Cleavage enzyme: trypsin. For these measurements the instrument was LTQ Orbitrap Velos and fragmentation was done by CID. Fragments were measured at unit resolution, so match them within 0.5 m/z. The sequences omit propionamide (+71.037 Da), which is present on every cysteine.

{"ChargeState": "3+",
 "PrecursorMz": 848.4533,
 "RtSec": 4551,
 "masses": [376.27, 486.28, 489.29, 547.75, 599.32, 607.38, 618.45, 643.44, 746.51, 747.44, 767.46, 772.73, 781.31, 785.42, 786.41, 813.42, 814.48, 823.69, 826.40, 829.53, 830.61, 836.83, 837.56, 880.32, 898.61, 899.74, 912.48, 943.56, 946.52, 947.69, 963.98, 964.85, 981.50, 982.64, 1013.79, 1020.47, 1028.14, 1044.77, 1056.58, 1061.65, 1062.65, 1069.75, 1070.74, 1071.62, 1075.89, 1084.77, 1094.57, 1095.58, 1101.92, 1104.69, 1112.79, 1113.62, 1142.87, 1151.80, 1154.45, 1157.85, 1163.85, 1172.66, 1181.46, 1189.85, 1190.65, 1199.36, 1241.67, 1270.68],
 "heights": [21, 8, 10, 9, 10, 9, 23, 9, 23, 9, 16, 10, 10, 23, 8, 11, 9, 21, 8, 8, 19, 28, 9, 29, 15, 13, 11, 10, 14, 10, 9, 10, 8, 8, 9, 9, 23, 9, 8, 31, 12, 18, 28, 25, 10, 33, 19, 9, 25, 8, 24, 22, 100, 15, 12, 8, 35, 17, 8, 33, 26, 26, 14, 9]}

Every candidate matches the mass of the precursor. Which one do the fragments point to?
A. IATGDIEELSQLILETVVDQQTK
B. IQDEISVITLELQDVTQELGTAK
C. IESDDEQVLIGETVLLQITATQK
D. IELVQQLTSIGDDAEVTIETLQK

Selected: B, IQDEISVITLELQDVTQELGTAK. b and y ions matched: 4 for A, 18 for B, 4 for C and 5 for D.

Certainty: 99%
Assignments:
- y21-H2O 2+, 1142.87
- b21 2+, 1163.85
- b19 2+, 1084.77
- y11, 1189.85
- y10, 1061.65
- y16 2+, 880.32
- y11 M+1, 1190.65
- b22 2+, 1199.36
- b10, 1112.79
- y6, 618.45
- y7, 746.51
- b7, 785.42
- b18 2+, 1028.14
- y4, 376.27
- y15 2+, 823.69
- y11-NH3, 1172.66
- b7-H2O, 767.46
- b8, 898.61
- y21 2+, 1151.80
- b11, 1241.67
- y9, 946.52
- y10 M+1, 1062.65
- b5, 599.32
- y9 M+1, 947.69
- y5, 489.29
- y7 M+1, 747.44
- b9-NH3, 982.64
- b7 M+1, 786.41
- b4, 486.28
- b9-H2O, 981.50
- y8-H2O, 829.53